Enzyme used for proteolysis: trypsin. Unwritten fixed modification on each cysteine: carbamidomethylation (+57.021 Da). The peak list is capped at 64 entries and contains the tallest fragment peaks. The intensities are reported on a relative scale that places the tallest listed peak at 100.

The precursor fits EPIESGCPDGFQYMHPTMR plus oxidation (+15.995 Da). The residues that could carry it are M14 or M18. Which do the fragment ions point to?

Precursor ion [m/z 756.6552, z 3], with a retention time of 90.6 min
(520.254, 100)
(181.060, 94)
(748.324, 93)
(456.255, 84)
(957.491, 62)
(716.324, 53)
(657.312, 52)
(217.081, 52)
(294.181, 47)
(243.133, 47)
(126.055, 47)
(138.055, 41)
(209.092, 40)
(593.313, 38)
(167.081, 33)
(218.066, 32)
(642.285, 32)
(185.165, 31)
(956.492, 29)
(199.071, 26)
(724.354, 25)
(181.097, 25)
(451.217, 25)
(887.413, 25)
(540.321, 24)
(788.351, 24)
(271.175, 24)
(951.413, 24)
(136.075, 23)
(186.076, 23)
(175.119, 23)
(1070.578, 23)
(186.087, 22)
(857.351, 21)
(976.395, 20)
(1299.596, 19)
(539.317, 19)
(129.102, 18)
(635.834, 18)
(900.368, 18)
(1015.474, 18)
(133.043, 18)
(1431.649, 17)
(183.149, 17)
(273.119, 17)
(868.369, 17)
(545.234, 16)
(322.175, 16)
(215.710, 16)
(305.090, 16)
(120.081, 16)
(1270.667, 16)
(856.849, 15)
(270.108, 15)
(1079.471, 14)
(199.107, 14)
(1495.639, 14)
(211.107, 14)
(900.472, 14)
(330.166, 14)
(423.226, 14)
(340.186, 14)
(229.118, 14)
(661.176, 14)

A fit to y4 at 520.254 and y5 at 657.312 is obtained with M18 and not with M14. EPIESGCPDGFQYMHPTM[Oxidation]R, with M18 as the site.

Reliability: high, 99%
Peak identities:
520.254 → y4
748.324 → y12 2+
456.255 → y4-CH4SO
716.324 → y12-CH4SO 2+
657.312 → y5
209.092 → b2-H2O
593.313 → y5-CH4SO
642.285 → y10 2+
724.354 → y6-CH4SO
451.217 → b4-H2O
887.413 → y7-CH4SO
788.351 → y6
951.413 → y7
136.075 → imm Y
175.119 → y1
857.351 → y14 2+ isotope
900.368 → y15 2+
1015.474 → y8-CH4SO
133.043 → imm C(cam)
1431.649 → y12-CH4SO
868.369 → y15-CH4SO 2+
545.234 → int. PDGFQ
322.175 → b3-H2O
305.090 → int. SGC
120.081 → imm F
856.849 → y14 2+
270.108 → int. PDG
1079.471 → y8
199.107 → a2
1495.639 → y12
330.166 → int. IES
340.186 → b3